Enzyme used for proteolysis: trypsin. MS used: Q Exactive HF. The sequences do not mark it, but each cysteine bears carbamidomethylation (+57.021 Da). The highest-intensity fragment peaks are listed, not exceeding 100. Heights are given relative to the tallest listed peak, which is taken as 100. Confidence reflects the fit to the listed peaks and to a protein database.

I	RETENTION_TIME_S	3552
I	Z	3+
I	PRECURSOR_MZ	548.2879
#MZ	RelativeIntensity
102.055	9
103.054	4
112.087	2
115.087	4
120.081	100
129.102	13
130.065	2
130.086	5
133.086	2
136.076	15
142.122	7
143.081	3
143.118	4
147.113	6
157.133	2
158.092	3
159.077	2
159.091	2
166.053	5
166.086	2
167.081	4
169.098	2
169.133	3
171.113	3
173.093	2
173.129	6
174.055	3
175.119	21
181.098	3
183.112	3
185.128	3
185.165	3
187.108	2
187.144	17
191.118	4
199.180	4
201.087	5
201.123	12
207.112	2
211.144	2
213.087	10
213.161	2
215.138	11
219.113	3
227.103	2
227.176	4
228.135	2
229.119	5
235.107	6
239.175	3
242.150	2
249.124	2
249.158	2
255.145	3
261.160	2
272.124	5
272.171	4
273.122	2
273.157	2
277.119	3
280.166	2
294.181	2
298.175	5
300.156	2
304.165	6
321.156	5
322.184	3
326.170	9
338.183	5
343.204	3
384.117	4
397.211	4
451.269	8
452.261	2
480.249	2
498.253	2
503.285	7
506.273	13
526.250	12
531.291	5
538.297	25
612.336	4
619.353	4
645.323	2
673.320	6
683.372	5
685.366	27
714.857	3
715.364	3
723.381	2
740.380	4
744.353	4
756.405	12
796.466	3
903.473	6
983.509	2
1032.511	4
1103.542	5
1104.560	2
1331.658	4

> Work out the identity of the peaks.
175.119: y1
338.183: y2
451.269: y3
538.297: y4
685.366: y5
756.405: y6
903.473: y7
1032.511: y8
1103.542: y9
1331.658: y11
714.857: y12++
215.138: b2
740.380: b7
158.092: y1-NH3
321.156: y2-NH3
294.181: b3-H2O
187.144: a2
157.133: internal LA-CO
173.093: internal AE-CO
173.129: internal SL-CO
183.112: internal SL-H2O
185.128: internal LA
191.118: internal FA-CO
201.087: internal AE
201.123: internal SL
207.112: internal FS-CO
213.087: internal PN(deam)
219.113: internal FA
229.119: internal N(deam)L
235.107: internal FS
249.124: internal EF-CO
277.119: internal EF
300.156: internal N(deam)LA
326.170: internal PN(deam)L
526.250: internal PN(deam)LAE
673.320: internal PN(deam)LAEF
102.055: immonium E
112.087: immonium R-NH3
120.081: immonium F
136.076: immonium Y
715.364: y12++ isotope

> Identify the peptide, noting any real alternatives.
ITPN(deam)LAEFAFSLYR 98%

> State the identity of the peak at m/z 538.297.
Assignment for m/z 538.297: y4, i.e. the last 4 residues (SLYR), charge 1+.